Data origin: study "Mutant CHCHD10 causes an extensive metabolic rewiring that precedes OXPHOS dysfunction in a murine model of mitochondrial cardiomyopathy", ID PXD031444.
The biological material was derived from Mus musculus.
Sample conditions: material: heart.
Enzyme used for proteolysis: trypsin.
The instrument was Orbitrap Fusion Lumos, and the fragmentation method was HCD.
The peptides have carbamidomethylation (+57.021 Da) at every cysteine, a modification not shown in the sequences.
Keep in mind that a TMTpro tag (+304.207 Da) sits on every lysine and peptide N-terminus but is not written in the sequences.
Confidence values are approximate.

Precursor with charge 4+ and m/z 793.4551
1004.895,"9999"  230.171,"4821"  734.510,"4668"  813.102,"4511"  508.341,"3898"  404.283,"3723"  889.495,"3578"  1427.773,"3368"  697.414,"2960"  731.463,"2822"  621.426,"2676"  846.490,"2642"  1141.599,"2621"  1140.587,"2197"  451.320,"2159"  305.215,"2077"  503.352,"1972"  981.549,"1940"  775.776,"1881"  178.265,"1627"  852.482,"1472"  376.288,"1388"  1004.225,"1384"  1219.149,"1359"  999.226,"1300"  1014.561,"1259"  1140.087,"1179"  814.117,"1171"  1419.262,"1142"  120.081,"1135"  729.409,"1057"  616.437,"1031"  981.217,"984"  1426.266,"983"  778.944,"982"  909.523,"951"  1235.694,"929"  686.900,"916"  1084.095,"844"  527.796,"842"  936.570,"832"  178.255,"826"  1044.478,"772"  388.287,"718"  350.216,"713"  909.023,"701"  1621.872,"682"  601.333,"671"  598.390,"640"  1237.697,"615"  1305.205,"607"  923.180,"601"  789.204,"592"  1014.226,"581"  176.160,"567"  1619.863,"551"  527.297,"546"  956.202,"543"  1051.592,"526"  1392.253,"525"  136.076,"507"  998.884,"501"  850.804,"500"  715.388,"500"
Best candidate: VVLDDKDYFLFRDSDILGK (firm)
Precursor mass error: +2.1 ppm | Cleavages seen: 15 of 18 | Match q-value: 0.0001 | Order not fixed by the main ion series: K6-D7, F11-R12, S14-D15
Matched peaks: [(734.510, "y4"), (813.102, "b15^3"), (508.341, "y2"), (404.283, "b1"), (889.495, "y12^2"), (697.414, "b7^2"), (731.463, "b4"), (621.426, "y3"), (846.490, "b5"), (451.320, "y1"), (305.215, "whole tag"), (503.352, "b2"), (775.776, "y14^3"), (852.482, "b9^2"), (376.288, "a1"), (1219.149, "b15^2"), (814.117, "y15^3"), (120.081, "Imm-F"), (616.437, "b3"), (778.944, "b8^2"), (909.523, "b10^2 isotope"), (936.570, "y6"), (909.023, "b10^2"), (923.180, "y18^3"), (789.204, "parent-NH3^4"), (1051.592, "y7"), (136.076, "Imm-Y"), (850.804, "b16^3")]